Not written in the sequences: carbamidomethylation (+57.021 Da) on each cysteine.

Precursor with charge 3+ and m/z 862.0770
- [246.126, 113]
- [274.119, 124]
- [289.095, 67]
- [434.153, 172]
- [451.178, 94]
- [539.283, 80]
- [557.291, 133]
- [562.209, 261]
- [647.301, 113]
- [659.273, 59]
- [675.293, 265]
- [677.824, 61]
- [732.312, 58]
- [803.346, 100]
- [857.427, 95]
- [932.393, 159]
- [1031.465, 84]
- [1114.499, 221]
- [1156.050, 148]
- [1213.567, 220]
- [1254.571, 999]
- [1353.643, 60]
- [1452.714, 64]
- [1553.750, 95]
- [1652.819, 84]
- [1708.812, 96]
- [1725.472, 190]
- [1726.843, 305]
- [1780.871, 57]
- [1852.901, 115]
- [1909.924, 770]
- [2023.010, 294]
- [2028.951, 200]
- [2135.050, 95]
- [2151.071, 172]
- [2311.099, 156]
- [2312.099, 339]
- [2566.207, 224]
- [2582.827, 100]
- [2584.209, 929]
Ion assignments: 1254.571 (y_10) | 1353.643 (y_11) | 1452.714 (y_12) | 1553.750 (y_13) | 1652.819 (y_14) | 1852.901 (y_16) | 1909.924 (y_17) | 2023.010 (y_18) | 2151.071 (y_19) | 2311.099 (y_20) | 1156.050 (y_20^2+) | 274.119 (b_2) | 434.153 (b_3) | 562.209 (b_4) | 675.293 (b_5) | 732.312 (b_6) | 803.346 (b_7) | 932.393 (b_8) | 1031.465 (b_9) | 1114.499 (b_10-H2O) | 1213.567 (b_11-H2O) | 246.126 (a_2) | 647.301 (a_5) | 2584.209 (precursor) | 289.095 (int(CQ)) | 2312.099 (y_20 isotope)
Top candidate: CLCQLGAEVTVVPWDHELDSQK
Assignment confidence: firm, 99%
Also possible: n/a
Mods: only the fixed ones; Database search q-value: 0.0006; Measured neutral mass: 2583.209 Da; Residues whose order the peaks leave open: C1-L2, P13-K22

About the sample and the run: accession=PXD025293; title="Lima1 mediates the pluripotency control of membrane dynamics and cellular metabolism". The sample material stems from Mus musculus. Conditions of this sample: treatment: proximity-dependent biotinylation of Lima1 interactors; extract: anti-biotin antibody enrichment of biotinylated peptides. Digestion: trypsin. The spectra were recorded on timsTOF Pro. Multiply charged fragments may be listed at their singly charged m/z, since the data were charge-deconvoluted.